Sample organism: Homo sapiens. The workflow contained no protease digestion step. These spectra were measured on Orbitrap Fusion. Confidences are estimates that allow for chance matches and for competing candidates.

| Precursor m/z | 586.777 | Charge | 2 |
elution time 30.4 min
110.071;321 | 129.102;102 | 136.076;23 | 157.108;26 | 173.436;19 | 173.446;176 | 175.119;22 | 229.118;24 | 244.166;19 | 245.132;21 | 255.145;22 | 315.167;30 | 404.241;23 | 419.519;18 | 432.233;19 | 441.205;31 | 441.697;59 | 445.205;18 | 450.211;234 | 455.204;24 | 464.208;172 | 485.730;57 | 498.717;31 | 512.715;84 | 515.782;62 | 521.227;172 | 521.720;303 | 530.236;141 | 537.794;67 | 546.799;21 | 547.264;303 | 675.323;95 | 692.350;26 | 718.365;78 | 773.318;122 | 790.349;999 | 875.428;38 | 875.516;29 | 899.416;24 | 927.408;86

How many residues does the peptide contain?
Its length is 9 residues.

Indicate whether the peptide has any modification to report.
No.

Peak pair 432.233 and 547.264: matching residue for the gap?
Gap 115.031: aspartate (D), residue mass 115.027.

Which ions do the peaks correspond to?
110.071 imm H; 229.118 y2-NH3; 404.241 a3; 432.233 b3; 455.204 b7-H2O++; 464.208 b7++; 512.715 b8-NH3++; 521.227 b8++; 530.236 b4-NH3; 547.264 b4; 675.323 b5; 773.318 b6-NH3; 790.349 b6; 899.416 a7; 927.408 b7

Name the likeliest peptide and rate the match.
RQFDQDHNL (0.99)

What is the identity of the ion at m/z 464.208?
mz=464.208; ion=b7++; description=the first 7 residues (RQFDQDH), charge 2+

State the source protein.
Rho GTPase-activating protein 35 (ARHGAP35, Q9NRY4), residues 1297 to 1305.

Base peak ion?
The identity of the m/z 790.349 peak is b6: the first 6 residues (RQFDQD), charge 1+.